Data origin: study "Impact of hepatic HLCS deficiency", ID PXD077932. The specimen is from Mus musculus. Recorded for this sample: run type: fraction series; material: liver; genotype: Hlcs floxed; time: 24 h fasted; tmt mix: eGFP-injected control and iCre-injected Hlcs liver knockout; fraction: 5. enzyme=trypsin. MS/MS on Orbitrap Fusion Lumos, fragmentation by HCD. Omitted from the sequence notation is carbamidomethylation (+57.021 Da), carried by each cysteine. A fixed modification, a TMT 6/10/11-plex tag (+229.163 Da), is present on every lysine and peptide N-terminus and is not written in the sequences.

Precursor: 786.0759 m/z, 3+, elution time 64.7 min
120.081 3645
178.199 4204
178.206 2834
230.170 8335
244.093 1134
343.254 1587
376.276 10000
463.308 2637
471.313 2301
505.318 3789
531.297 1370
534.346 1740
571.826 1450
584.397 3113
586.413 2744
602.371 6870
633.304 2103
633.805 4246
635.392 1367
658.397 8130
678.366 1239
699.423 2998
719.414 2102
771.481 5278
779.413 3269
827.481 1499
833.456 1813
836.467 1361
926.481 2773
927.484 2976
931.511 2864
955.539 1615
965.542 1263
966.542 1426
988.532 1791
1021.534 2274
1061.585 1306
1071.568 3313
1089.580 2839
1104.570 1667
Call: LLSDLCGTVM(ox)STNDVEK [high]
Molecular formula: C93[13C]8H172N22[15N]2O35S2
Calculated mass: 2355.2067 Da
Precursor mass error: -0.4 ppm
Backbone bonds with an ion: 11 of 16
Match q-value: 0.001
Organism: Mus musculus
Measured neutral mass: 2355.206 Da
Order not fixed by the main ion series: L2-D4, V9-M10, S11-T12, D14-V15
Annotated peaks: whole tag at 230.17, b1 at 343.25, y1 at 376.28, y2 at 505.32, b4 at 658.40, y4 at 719.41, b5 at 771.48, y5 at 833.46, b6 at 931.51, b7 at 988.53, y7 at 1021.53, a8 at 1061.59, b8-H2O at 1071.57, b8 at 1089.58, y8-CH4SO at 1104.57